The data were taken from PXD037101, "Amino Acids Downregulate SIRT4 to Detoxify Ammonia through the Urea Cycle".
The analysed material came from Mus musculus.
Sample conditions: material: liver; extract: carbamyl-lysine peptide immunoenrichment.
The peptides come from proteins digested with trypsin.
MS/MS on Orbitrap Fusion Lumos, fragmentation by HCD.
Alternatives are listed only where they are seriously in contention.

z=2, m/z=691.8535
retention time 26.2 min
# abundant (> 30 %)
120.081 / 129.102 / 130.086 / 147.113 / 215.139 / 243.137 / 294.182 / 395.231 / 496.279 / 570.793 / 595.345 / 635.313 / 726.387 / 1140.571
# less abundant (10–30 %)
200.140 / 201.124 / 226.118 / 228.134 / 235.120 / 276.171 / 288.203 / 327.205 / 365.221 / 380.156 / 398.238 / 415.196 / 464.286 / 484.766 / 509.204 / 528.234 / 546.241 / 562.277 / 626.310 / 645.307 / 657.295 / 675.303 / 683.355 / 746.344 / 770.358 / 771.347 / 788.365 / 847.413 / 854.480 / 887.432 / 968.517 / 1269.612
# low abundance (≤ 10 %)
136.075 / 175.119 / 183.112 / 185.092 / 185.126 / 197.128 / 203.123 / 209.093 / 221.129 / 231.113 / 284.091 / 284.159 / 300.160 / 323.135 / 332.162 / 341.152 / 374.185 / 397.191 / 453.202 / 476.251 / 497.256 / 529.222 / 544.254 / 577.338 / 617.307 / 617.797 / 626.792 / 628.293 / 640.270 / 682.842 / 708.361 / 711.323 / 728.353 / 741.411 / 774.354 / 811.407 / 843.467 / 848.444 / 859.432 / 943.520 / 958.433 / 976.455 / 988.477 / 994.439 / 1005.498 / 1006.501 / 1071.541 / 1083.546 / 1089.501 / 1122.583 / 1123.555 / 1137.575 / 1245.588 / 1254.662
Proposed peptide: LEGDNKMVTTFK (prob. 99%)
Chemical formula: C60H99N15O20S; Error: +0.9 ppm; Protein match: Fatty acid-binding protein, liver (Fabp1, P12710); Protein's organism: Mus musculus; Measured neutral mass: 1381.692 Da
Peak annotations: imm F (120.08), y1-H2O (129.10), y1-NH3 (130.09), y1 (147.11), int VT-H2O (183.11), int VT (201.12), a2 (215.14), b2 (243.14), y2-H2O (276.17), y2 (294.18), b3 (300.16), int MVT (332.16), int NKM (374.19), y3 (395.23), int GDNK (415.20), y8-NH3 2+ (476.25), y8 2+ (484.77), y4 (496.28), b5 (529.22), y10-NH3 2+ (562.28), y10 2+ (570.79), y5-H2O (577.34), y5 (595.35), y11-H2O 2+ (626.31), y11-NH3 2+ (626.79), y11 2+ (635.31), precursor-H2O 2+ (682.84), y6 (726.39), b7-H2O (770.36), b7-NH3 (771.35), b7 (788.37), y7 (854.48), a8 (859.43), b8 (887.43), y8 (968.52), b9 (988.48), y9 (1083.55), y10-H2O (1122.58), y10-NH3 (1123.56), y10 (1140.57), y11 (1269.61)